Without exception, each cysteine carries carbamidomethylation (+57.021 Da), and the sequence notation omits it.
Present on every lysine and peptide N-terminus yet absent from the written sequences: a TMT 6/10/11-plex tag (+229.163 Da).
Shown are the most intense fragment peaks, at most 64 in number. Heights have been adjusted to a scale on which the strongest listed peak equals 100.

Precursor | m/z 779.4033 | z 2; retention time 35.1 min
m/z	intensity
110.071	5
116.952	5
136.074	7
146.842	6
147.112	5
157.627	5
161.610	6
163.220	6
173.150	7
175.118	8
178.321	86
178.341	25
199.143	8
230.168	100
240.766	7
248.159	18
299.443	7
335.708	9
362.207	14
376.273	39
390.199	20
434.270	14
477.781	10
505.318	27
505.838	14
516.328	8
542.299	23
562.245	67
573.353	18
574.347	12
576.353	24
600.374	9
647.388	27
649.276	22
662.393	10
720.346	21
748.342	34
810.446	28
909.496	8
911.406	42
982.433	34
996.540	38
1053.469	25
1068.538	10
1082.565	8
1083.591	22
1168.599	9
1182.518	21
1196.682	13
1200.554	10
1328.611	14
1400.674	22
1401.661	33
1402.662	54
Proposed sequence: CGDSVYAAEK - 99%
Modifications: only the fixed ones; Chemical formula: C61[13C]8H110N14[15N]2O22S; Calculated monoisotopic mass: 1556.7910 Da; Precursor mass error: +0.6 ppm; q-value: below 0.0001; Source protein: Cysteine and glycine-rich protein 2 (CSRP2, Q16527); Residues: 122-131; Species: Homo sapiens; Observed mass: 1556.792 Da
Assigned peaks: 230.168 whole tag, 562.245 b3, 911.406 b6, 376.273 y1, 996.540 y7, 748.342 b5, 982.433 b7, 810.446 y5, 505.318 y2, 647.388 y4, 1053.469 b8, 576.353 y3, 649.276 b4, 1182.518 b9, 720.346 a5, 390.199 b1, 362.207 a1, 1168.599 y9, 136.074 Imm-Y

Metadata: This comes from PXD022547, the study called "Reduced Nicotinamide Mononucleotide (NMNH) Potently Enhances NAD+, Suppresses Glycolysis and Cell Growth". Origin (species): Homo sapiens. Experimental condition: material: cultured cells. enzyme=trypsin. MS2 spectra: HCD, acquired on Orbitrap Fusion Lumos.